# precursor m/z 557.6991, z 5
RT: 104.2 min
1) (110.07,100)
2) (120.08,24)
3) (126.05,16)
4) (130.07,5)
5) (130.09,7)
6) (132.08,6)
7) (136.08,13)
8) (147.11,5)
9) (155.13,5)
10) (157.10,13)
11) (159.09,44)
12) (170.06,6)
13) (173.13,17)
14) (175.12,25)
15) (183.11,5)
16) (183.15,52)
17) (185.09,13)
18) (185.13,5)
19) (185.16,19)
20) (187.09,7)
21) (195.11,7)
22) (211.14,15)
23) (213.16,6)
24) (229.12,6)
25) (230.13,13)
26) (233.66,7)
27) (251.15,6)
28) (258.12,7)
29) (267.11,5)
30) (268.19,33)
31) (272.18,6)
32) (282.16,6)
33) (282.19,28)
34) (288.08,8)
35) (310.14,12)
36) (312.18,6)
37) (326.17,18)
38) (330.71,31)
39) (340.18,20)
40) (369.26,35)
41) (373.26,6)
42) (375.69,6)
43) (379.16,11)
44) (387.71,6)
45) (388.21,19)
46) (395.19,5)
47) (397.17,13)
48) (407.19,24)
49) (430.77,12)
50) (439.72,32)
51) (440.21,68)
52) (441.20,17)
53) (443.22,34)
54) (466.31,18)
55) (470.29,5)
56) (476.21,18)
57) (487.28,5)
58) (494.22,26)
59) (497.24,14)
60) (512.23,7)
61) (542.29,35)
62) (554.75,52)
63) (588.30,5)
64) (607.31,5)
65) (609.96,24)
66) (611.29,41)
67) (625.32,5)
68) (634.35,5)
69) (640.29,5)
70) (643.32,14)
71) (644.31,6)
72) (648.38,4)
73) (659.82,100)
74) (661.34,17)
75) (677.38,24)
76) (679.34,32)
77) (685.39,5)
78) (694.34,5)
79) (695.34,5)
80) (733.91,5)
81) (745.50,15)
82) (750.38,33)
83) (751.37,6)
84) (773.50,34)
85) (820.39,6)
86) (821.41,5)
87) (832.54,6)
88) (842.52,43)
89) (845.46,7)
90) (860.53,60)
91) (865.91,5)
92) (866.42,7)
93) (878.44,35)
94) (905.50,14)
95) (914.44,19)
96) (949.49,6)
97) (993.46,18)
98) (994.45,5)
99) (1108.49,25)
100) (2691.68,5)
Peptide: VIRPPPISPPPDSLPLDDGAAHVMHR (0.99)
Modified residues: none | Calculated mass: 2783.4541 Da | Share of listed intensity explained: 75% | Backbone bonds with an ion: 22 of 25 | Order taken from the database: V1-I2, P11-S13
Labelled peaks: {"immonium H": 110.07, "y12++": 659.82, "y12+++": 440.21, "b8": 860.53, "y10++": 554.75, "internal PI-CO": 183.15, "b8-H2O": 842.52, "y11++": 611.29, "b3": 369.26, "y4": 542.29, "y8": 878.44, "y3": 443.22, "b7": 773.50, "y6": 750.38, "y5": 679.34, "y8++": 439.72, "b6++": 330.71, "b5++": 282.19, "internal PPPDS": 494.22, "y10": 1108.49, "y1": 175.12, "y17+++": 609.96, "internal PPPD": 407.19, "b13++": 677.38, "y5++": 340.18, "y17++": 914.44, "a2": 185.16, "internal PLD": 326.17, "b4": 466.31, "y9": 993.46, "internal PLDD": 441.20, "internal PI": 211.14, "a7": 745.50, "y9++": 497.24, "internal SP-CO": 157.10, "internal PPDS": 397.17, "internal SP": 185.09, "b8++": 430.77, "internal PPD": 310.14, "internal DDG": 288.08, "y16++ iso1": 866.42, "b4++": 233.66, "internal PP": 195.11, "b2": 213.16, "y2": 312.18, "a8": 832.54, "internal LD": 229.12, "y14-NH3++": 751.37, "y6++": 375.69, "y7": 821.41, "b9-H2O++": 470.29, "y16++": 865.91, "internal PPPDSL": 607.31, "b14++": 733.91}

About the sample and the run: Taxonomy: Homo sapiens. Recorded for this sample: material: cultured cells; method: SILAC triplex (light, medium, heavy), Q Exactive HCD DDA; mixed cell types: embryonic stem cells, embryonic stem cell-derived MSC, bone marrow-derived MSC; extract: nuclear protein fraction; fraction: 7. Fragmentation used: HCD.